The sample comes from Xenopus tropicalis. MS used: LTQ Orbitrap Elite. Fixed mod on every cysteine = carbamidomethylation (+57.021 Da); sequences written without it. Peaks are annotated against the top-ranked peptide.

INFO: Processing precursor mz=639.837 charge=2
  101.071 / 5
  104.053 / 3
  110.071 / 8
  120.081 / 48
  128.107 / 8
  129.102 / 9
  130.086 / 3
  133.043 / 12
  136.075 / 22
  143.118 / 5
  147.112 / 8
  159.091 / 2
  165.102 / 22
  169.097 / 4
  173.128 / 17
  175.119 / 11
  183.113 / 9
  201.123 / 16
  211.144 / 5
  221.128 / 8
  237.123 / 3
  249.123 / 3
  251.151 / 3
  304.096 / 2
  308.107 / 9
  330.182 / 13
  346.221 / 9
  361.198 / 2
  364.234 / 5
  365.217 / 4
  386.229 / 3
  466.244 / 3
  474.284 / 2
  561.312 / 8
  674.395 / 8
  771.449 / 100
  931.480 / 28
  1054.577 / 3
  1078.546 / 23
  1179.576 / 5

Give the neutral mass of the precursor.
1277.659 Da; that is (m/z − 1.00728) times 2.

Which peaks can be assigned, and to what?
175.119 y1
361.198 y2
474.284 y3
561.312 y4
674.395 y5
771.449 y6
386.229 y6^2+
931.480 y7
466.244 y7^2+
1078.546 y8
201.123 b2
183.113 b2-18
330.182 b3-18
173.128 a2
211.144 internal-PL
221.128 internal-TF-28
249.123 internal-TF
308.107 internal-FC
120.081 F immonium
133.043 C(cam) immonium
159.091 W immonium

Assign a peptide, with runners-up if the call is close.
* VTFCPLSLWR: 0.99